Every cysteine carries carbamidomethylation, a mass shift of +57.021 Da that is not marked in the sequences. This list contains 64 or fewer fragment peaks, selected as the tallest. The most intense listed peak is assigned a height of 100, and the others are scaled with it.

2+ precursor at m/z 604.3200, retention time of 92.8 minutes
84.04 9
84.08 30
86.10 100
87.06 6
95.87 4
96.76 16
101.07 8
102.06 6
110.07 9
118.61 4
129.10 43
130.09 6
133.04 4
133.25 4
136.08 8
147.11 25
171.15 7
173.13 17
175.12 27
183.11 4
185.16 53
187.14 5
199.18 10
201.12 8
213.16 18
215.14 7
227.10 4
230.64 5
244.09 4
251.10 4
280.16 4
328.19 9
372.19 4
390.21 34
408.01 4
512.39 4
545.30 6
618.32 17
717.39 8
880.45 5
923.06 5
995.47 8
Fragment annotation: 84.04 (Imm-Q-NH3) | 84.08 (Imm-K-NH3) | 86.10 (Imm-L/I) | 87.06 (Imm-N) | 101.07 (Imm-Q) | 129.10 (y(1)-H2O) | 130.09 (y(1)-NH3) | 136.08 (Imm-Y) | 147.11 (y(1)) | 173.13 (VT-CO internal) | 183.11 (VT-H2O internal) | 185.16 (a(2)) | 201.12 (VT internal) | 213.16 (b(2)) | 328.19 (b(3)) | 372.19 (y(3)-NH3) | 618.32 (y(5)) | 717.39 (y(6)) | 880.45 (y(7)) | 995.47 (y(8))
Peptide matches:
#1 VLDYVTQQNK (prob. 99%)
Precursor error: +0.8 ppm
Explained intensity: 69%
Bonds covered: 5 of 9
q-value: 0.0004

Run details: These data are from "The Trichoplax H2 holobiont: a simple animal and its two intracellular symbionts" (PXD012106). The specimen is from Trichoplax sp. H2. Digestion enzyme: trypsin. Spectra were acquired by HCD fragmentation; the instrument was Q Exactive.